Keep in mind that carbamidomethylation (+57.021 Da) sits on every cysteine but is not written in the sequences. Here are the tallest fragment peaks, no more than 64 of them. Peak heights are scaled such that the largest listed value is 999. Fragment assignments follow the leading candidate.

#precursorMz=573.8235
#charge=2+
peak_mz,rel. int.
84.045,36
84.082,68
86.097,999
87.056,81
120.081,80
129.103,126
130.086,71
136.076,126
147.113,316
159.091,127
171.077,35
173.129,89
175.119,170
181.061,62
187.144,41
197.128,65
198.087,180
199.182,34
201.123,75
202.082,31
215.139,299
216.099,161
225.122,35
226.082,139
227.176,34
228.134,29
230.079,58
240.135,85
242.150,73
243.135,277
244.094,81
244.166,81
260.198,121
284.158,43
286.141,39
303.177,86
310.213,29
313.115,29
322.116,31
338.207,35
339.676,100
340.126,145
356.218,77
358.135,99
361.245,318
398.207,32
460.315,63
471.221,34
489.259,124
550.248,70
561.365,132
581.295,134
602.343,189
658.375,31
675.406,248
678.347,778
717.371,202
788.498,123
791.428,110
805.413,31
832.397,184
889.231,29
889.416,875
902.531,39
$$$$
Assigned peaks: y1 (147.113), y5 (581.295), y6 (678.347), y6 2+ (339.676), y7 (791.428), b2 (243.135), b3 (356.218), y1-H2O (129.103), y1-NH3 (130.086), b2-H2O (225.122), b3-H2O (338.207), a2 (215.139), immonium E-H2O (84.045), immonium K-NH3 (84.082), immonium L/I (86.097), immonium Y (136.076)
Best hit: ELILPPSSYK (confidence 99%)
PTMs: none; Chemical formula: C54H87N11O16; Calculated mass: 1145.6332 Da; Error: -0.7 ppm; Cleavages seen: 5 of 9; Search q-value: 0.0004; Protein: Cytochrome P450 (SMACR_03578, A0A8S9A629); Precursor neutral mass: 1145.632 Da; Order not shown by the fragments: E1-L2, P6-Y9

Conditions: Biological source: Sordaria macrospora. Experimental condition: material: mycelium; medium: biomalt maize medium (BMM), liquid; time: 3 days growth; extract: anti-TagRFP-T pulldown, in-gel tryptic digest. The digestion used trypsin. Measured on Q Exactive HF. The peak lists were processed by MaxQuant, which moves fragments of known charge to their 1+ m/z.